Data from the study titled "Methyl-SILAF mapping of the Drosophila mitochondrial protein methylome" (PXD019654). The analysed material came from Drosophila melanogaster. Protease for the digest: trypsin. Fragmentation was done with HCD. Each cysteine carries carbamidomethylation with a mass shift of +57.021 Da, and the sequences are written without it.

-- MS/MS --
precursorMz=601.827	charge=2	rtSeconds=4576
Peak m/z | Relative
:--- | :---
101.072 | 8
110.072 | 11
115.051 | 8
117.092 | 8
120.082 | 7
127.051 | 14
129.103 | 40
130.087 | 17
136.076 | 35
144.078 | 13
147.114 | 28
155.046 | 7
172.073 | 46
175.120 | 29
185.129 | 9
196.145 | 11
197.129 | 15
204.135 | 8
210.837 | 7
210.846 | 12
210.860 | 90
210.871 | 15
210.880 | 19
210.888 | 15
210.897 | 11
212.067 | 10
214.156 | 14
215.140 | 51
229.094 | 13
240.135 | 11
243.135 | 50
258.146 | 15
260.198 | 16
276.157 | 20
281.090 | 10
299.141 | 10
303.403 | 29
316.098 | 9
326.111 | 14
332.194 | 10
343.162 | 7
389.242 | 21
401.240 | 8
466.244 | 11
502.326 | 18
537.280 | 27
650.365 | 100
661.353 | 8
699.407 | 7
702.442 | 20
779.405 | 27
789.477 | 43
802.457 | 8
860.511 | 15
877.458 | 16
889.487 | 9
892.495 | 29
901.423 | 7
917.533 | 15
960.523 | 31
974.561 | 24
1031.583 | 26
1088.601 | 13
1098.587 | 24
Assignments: 129.103 y1-H2O; 130.087 y1-NH3; 144.078 a2; 147.114 y1; 155.046 b2-NH3; 172.073 b2; 212.067 b3-NH3; 229.094 b3; 258.146 y2-H2O; 276.157 y2; 326.111 b5-NH3; 389.242 y3; 401.240 internal SSIL; 502.326 y4; 702.442 y6; 789.477 y7; 860.511 y8; 917.533 y9; 974.561 y10; 1031.583 y11; 1088.601 y12
Best candidate: NGGGGASSILIEK
How sure: very strong
Lower-ranked matches: none close
Mods: none | Molecular formula: C50H87N15O19 | Intensity explained: 33% | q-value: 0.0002 | Observed mass: 1201.639 Da | Order not fixed by the main ion series: S8-I9